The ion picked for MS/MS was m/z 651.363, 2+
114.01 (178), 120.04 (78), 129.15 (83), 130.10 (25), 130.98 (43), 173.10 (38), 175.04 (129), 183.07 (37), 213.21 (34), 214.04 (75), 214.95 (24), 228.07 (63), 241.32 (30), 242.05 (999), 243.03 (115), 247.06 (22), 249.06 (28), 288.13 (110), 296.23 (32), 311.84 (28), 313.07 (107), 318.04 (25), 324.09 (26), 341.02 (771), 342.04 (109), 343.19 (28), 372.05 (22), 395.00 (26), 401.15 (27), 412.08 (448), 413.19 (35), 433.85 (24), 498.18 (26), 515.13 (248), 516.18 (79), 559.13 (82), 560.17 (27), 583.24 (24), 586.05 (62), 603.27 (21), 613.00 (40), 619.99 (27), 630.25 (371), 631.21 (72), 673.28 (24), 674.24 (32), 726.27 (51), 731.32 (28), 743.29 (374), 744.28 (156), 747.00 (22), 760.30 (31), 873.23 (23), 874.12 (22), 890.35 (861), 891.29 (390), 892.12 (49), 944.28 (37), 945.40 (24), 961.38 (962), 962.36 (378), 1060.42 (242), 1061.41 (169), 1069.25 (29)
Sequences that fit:
- (ac)-AQVAFLDNLLR [99%]
Mods: acetylation on the N-terminus | Formula: C59H96N16O17 | Explained intensity: 86% | Protein match: LD27322p (Dmel\CG6005, Q9VE12) | Location: 2-12 | Taxon: Drosophila melanogaster | Order not fixed by the main ion series: none
Fragment ions: 242.05 (b2); 961.38 (y8); 890.35 (y7); 341.02 (b3); 412.08 (b4); 891.29 (y7+i); 962.36 (y8+i); 743.29 (y6); 630.25 (y5); 515.13 (y4); 1060.42 (y9); 114.01 (b1); 1061.41 (y9+i); 744.28 (y6+i); 175.04 (y1); 288.13 (y2); 313.07 (a3); 559.13 (b5); 516.18 (y4+i); 120.04 (imm F); 214.04 (a2); 631.21 (y5+i); 726.27 (y6-NH3); 944.28 (y8-NH3); 413.19 (b4+i); 560.17 (b5+i); 401.15 (y3); 498.18 (y4-NH3); 324.09 (b3-NH3); 395.00 (b4-NH3); 945.40 (y8-NH3+i); 372.05 (y6^2)

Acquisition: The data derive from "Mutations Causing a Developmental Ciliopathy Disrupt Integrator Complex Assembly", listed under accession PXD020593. The study's record names Drosophila melanogaster and Homo sapiens. Sample conditions: strain: S2. Protease used: trypsin. Instrument for these spectra: Orbitrap Fusion. MS2 resolution: low (0.5 m/z tolerance).